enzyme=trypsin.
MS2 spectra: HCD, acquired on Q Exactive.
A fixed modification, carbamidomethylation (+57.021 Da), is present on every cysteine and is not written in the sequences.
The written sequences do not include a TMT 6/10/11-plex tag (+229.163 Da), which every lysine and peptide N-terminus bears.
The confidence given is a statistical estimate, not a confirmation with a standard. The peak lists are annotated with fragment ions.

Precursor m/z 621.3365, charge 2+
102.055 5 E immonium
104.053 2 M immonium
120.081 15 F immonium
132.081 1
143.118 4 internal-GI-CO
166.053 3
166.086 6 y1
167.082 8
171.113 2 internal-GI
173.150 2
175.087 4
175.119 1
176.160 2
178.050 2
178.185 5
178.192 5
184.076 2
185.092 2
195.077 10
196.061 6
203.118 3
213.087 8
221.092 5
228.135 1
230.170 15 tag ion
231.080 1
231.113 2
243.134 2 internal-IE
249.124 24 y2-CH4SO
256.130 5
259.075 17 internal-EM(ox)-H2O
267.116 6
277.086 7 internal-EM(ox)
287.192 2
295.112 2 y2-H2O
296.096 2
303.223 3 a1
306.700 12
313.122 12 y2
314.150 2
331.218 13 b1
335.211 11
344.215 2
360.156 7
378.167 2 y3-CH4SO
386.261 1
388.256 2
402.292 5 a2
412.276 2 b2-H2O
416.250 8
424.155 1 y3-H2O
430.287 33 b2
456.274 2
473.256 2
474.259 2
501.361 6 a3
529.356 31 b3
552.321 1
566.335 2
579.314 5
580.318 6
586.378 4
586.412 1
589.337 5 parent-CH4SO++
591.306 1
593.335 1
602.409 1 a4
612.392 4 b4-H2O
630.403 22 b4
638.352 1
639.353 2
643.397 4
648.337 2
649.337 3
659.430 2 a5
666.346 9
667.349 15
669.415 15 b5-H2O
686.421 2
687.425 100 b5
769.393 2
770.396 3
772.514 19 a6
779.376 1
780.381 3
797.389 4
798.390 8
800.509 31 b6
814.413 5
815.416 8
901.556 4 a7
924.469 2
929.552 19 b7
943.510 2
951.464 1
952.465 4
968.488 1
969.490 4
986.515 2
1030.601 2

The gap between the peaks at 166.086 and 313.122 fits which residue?
Observed difference: 147.036. Matching residue: methionine (M) with oxidation. Residue mass: 147.035.

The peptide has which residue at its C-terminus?
F (phenylalanine).

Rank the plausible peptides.
1. TVVTGIEM(ox)F, confident, 99%

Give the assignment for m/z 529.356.
Ion b3 is the peak at m/z 529.356: the first 3 residues (TVV), charge 1+.